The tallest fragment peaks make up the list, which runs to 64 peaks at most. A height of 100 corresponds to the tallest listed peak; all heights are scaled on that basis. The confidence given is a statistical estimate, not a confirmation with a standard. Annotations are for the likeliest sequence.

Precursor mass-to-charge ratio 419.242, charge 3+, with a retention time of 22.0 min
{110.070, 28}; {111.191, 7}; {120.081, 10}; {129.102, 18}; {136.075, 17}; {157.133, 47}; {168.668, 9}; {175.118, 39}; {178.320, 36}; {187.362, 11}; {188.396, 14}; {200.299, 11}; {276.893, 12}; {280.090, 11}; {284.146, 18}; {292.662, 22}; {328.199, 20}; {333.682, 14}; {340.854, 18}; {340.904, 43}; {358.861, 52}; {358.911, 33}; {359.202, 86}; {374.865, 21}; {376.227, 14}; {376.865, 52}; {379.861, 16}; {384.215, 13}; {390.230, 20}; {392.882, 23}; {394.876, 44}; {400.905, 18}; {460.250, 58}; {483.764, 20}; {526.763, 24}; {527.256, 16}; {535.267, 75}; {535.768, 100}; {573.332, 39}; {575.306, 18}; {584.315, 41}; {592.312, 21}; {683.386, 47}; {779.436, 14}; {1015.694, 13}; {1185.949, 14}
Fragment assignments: y1 175.118 | y3 359.202 | y4 460.250 | y5 573.332 | b5 584.315 | b5++ 292.662 | b6 683.386 | b5-NH3++ 284.146 | b6-NH3++ 333.682 | b7-NH3 779.436 | b7-NH3++ 390.230
What it could be:
1. KRPSDVLTPSR (99%)
PTMs: none
Calculated monoisotopic mass: 1254.7044 Da
Matched intensity: 31%
Bonds covered: 5 of 10
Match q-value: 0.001
Observed mass: 1254.704 Da
Residues whose order the peaks leave open: K1-D5, P9-S10

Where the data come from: The study covers Yarrowia lipolytica and Rhodotorula toruloides. Conditions of this sample: strain: IFO0880; material: cells; method: label-free data-dependent acquisition, Orbitrap Fusion Lumos. The protein sample was treated with trypsin for digestion. Fragmentation was done with HCD.